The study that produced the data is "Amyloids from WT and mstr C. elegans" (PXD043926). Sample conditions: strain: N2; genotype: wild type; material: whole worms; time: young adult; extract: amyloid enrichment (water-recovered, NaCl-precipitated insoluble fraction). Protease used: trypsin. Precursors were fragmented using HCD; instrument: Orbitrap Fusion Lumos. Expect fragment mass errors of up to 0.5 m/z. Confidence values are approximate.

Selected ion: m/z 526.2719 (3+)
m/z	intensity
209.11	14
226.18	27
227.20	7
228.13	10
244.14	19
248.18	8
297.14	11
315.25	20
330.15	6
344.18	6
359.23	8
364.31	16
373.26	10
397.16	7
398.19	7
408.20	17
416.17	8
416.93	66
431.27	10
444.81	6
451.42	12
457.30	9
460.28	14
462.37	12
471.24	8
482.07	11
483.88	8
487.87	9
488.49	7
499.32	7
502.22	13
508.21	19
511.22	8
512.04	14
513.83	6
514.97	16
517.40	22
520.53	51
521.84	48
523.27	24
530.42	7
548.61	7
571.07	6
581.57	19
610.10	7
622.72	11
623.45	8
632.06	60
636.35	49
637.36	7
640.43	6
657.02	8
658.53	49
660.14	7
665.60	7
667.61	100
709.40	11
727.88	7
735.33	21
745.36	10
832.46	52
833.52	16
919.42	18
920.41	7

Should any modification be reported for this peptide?
Yes. The peptide carries the following: carbamidomethylation on C13.

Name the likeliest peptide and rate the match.
* DKATGGKSPVIDC(cam)TK (0.99)

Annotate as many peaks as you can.
667.61  y13++
416.93  y7++
632.06  y12++
832.46  y7
520.53  parent-H2O+++
658.53  b7 or y13-H2O++
636.35  y5
226.18  b2-H2O
523.27  y4
735.33  y6
315.25  b3
581.57  y11++
244.14  b2
919.42  y8
408.20  y3
364.31  b8-H2O++
833.52  y7 isotope
460.28  y8++
451.42  y8-H2O++
462.37  b10-H2O++
297.14  b3-H2O
745.36  b8
373.26  b8++
416.17  b4
471.24  b10++
248.18  y2
637.36  y5 isotope
920.41  y8 isotope
665.60  b13++
530.42  b6
640.43  b7-H2O